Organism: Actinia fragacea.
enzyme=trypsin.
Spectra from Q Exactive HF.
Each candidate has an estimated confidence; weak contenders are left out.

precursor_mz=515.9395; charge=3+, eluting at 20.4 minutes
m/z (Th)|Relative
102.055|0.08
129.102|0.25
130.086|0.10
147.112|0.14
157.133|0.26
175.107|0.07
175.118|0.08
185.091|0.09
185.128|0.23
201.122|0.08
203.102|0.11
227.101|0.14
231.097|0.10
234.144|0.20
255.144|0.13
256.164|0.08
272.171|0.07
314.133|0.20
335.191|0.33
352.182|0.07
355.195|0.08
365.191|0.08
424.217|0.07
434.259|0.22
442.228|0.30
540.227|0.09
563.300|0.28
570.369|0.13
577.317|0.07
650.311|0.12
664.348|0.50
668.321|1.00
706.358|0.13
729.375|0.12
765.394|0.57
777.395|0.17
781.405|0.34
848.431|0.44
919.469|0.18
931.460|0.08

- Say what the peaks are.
  y_1 +K 147.112; y_2 +S 234.144; y_3 +T 335.191; y_4 +V 434.259; y_5 +E 563.300; y_6 +T 664.348; y_7 +T 765.394; b_3 +KPE 355.195; b_4 +S 442.228; b_6 +PE 668.321; b_7 +I 781.405; y_1-18 129.102; y_1-17 130.086; b_4-18 424.217; b_6-18 650.311; TT-28 internal 175.107; SP internal 185.091; VT internal 201.122; TT internal 203.102; PE internal 227.101; TE internal 231.097; PES internal 314.133; PESPE internal 540.227; imm. E 102.055

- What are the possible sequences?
  KPESPEITTEVTSK
Match probability: 0.99